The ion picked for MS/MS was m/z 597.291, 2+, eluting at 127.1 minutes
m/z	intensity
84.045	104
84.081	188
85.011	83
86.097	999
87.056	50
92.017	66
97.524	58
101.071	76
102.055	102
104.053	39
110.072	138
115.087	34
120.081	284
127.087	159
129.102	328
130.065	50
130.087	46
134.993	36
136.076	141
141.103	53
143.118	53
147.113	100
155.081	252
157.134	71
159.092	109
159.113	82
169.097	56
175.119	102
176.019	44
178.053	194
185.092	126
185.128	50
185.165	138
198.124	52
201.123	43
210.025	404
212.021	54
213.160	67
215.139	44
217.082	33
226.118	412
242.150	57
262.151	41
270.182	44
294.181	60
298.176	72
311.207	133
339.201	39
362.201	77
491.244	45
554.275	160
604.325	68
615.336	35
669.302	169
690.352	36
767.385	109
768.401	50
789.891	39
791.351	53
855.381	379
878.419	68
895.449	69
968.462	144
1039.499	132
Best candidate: GPALWDIYCR
Confidence in the match: very high, 99%
Modified residues: none | Calculated mass: 1192.5699 Da | Explained intensity: 48% | Backbone bonds with an ion: 6 of 9 | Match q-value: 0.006 | Precursor neutral mass: 1192.567 Da | Order taken from the database: G1-P2, I7-C9
Assignments:
86.097	L/I immonium
127.087	a2
136.076	Y immonium
141.103	internal PA-CO
155.081	b2
157.134	internal AL-CO
159.092	W immonium
169.097	internal PA
175.119	y1
185.128	internal AL
198.124	a3
226.118	b3
311.207	a4
339.201	b4
554.275	y4
669.302	y5
855.381	y6
968.462	y7
1039.499	y8

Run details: Sample from Arabidopsis thaliana. Sample conditions: material: seedlings, GFP immunoprecipitate. The protease here was trypsin. The measurements were made on Q Exactive Plus.